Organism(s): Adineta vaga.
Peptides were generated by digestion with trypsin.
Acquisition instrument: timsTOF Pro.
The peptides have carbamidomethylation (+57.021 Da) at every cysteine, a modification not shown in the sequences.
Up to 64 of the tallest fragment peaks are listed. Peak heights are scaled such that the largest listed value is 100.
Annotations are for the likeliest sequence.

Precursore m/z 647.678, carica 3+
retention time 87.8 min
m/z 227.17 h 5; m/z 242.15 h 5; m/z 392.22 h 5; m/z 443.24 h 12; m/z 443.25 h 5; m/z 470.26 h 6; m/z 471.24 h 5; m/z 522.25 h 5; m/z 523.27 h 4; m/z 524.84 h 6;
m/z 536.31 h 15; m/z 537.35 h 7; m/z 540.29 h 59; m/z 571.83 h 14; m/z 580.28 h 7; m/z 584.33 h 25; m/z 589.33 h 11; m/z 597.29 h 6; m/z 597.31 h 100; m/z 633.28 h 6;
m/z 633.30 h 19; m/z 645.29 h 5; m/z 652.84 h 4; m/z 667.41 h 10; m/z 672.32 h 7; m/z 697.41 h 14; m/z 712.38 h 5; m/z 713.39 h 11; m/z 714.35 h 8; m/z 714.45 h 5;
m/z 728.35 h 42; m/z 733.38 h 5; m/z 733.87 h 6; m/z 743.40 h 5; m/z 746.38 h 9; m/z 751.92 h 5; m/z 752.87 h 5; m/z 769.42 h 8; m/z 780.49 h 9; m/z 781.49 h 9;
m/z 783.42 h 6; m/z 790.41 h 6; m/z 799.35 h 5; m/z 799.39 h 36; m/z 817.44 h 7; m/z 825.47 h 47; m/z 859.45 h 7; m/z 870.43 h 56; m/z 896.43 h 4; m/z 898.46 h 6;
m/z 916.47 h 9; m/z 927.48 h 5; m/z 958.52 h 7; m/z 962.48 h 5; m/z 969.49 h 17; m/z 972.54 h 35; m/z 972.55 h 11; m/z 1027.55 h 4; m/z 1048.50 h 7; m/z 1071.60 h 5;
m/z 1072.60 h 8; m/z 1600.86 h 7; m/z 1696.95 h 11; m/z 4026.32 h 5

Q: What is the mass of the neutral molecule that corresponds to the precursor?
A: M = (m/z − 1.00728) × 3 = 1940.012 Da.

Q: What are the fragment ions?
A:
y5 443.24
y6 540.29
y7 597.31
y8 728.35
y9 799.39
y10 870.43
y11 969.49
b2 227.17
b5 584.33
b6 697.41
b7 825.47
b8 972.54
b9 1071.60
y6-NH3 523.27
y7-NH3 580.28
IQ internal 242.15
ILED internal 471.24

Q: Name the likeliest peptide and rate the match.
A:
1. IILEDIQFVAAMGPPGGGR	99%

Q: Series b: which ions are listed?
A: b2, b5, b6, b7, b8 and b9.

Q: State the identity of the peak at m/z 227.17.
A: At m/z 227.17 the ion is b2, which denotes the first 2 residues (II), charge 1+.

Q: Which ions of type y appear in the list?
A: y5, y6, y7, y8, y9, y10 and y11.